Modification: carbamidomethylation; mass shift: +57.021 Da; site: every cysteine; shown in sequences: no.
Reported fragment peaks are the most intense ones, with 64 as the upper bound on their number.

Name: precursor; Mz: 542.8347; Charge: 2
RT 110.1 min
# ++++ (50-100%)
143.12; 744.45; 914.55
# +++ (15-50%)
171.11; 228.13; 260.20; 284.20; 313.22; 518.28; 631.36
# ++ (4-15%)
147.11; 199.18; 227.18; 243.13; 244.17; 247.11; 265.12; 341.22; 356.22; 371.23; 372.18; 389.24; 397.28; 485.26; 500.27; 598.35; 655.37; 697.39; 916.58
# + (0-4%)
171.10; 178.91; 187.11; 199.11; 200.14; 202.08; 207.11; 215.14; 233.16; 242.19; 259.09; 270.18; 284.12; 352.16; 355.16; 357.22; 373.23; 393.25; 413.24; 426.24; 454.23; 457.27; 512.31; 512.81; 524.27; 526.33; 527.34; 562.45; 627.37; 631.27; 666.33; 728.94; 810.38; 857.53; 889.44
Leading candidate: AVGIIIEELK
Confidence in the match: confident
Modifications: none
Calculated monoisotopic mass: 1083.6540 Da
Mass error: +0.8 ppm
Species: Bdellovibrio bacteriovorus
Observed mass: 1083.655 Da
Interpreted peaks: a2 143.12 | y8 914.55 | y6 744.45 | b2 171.11 | b3 228.13 | y5 631.36 | y4 518.28 | a4 313.22 | y2 260.20 | int. GII 284.20 | int. IEE 372.18 | int. IIEE 485.26 | y3-H2O 371.23 | y1 147.11 | b4 341.22 | int. II 227.18 | int. IE 243.13 | int. II-CO 199.18 | y3 389.24 | int. GIII 397.28 | y4-H2O 500.27 | int. IIE 356.22 | y7 857.53 | int. EE 259.09 | y2-H2O 242.19 | int. VGI 270.18 | a3 200.14 | int. IE-CO 215.14

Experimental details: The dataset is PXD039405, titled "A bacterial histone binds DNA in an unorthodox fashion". The sample: organism: Bdellovibrio bacteriovorus; material: cells; extract: whole cell extract; method: Q Exactive, HCD, 120 min gradient. Protein digestion was performed with trypsin. Precursor fragmentation: HCD.